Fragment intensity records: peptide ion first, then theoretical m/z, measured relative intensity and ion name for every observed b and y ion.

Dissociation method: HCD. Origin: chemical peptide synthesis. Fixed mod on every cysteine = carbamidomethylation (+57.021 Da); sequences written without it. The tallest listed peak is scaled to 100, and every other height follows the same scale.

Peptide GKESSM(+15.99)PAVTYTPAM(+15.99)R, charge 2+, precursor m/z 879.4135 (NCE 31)
175.119 8 y1
186.124 21 b2
315.166 15 b3
402.198 11 b4
489.230 11 b5
490.244 34 y4
591.292 15 y5
636.266 24 b6
754.355 13 y6
855.403 48 y7
903.424 18 b9
954.471 17 y8
1025.508 8 y9
1122.561 100 y10
1167.535 3 b11
1268.583 4 b12
1269.597 12 y11

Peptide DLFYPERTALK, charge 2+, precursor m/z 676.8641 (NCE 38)
147.113 11 y1
229.118 56 b2
260.197 3 y2
376.187 9 b3
407.743 9 y7 2+
432.282 3 y4
489.274 4 y8 2+
588.383 9 y5
717.425 6 y6
814.478 100 y7
977.541 34 y8
1022.494 2 b8
1093.531 3 b9
1124.610 17 y9

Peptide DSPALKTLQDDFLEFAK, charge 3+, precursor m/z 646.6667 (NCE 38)
147.113 56 y1
203.066 44 b2
218.150 69 y2
365.218 100 y3
371.156 6 b4
494.261 66 y4
607.345 47 y5
727.880 22 y12 2+
754.413 45 y6
784.422 5 y13 2+
819.940 9 y14 2+
868.467 4 y15 2+
869.440 39 y7
984.467 48 y8
1112.526 24 y9
1225.610 29 y10
1326.658 34 y11

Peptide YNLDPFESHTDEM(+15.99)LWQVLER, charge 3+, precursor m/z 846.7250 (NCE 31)
175.119 13 y1
278.114 100 b2
304.162 9 y2
391.198 12 b3
417.246 10 y3
506.225 13 b4
516.314 12 y4
644.373 20 y5
786.877 6 y12 2+
830.452 23 y6
894.915 4 y14 2+
943.536 8 y7
968.449 5 y15 2+
1016.975 67 y16 2+
1074.489 16 y17 2+
1090.571 2 y8
1131.031 12 y18 2+
1188.052 4 y19 2+
1219.614 4 y9
1334.641 4 y10
1435.689 5 y11

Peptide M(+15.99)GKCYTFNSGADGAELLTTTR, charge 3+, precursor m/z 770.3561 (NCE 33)
175.119 34 y1
205.064 5 b2
276.167 12 y2
333.159 13 b3
377.214 26 y3
478.262 100 y4
493.190 7 b4
509.710 4 b8 2+
553.226 13 b9 2+
581.736 6 b10 2+
591.346 98 y5
656.253 19 b5
703.279 4 b13 2+
704.430 92 y6
757.301 20 b6
833.473 93 y7
904.369 11 b7
961.531 94 y9
1018.412 11 b8
1076.558 73 y10
1147.595 22 y11
1204.617 36 y12
1291.649 18 y13

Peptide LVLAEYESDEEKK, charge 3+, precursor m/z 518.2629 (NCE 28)
147.113 7 y1
213.160 30 b2
275.208 5 y2
326.244 2 b3
514.233 10 y8 2+
533.293 4 y4
578.754 14 y9 2+
614.272 31 y10 2+
648.320 4 y5
670.814 100 y11 2+
720.349 14 y12 2+
735.352 9 y6
864.395 10 y7
1027.458 8 y8
1156.500 5 y9
1227.538 3 y10

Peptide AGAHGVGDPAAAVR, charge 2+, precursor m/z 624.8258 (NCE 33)
129.066 4 b2
175.119 18 y1
200.103 2 b3
274.187 3 y2
337.162 24 b4
345.224 2 y3
394.183 22 b5
416.262 2 y4
417.199 2 b10 2+
452.717 2 b11 2+
488.236 2 b12 2+
493.252 18 b6
525.278 49 y11 2+
560.797 3 y12 2+
584.352 100 y6
589.307 4 y13 2+
665.300 24 b8
699.378 5 y7
756.400 33 y8
762.353 8 b9
833.390 3 b10
855.468 15 y9
904.427 3 b11
912.490 53 y10
975.464 3 b12

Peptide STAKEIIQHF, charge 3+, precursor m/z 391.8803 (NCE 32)
166.086 100 y1
189.087 14 b2
303.145 82 y2
388.219 5 b4
431.204 14 y3
457.758 8 y7 2+
517.262 23 b5
544.288 21 y4
630.346 5 b6
657.372 9 y5
786.414 18 y6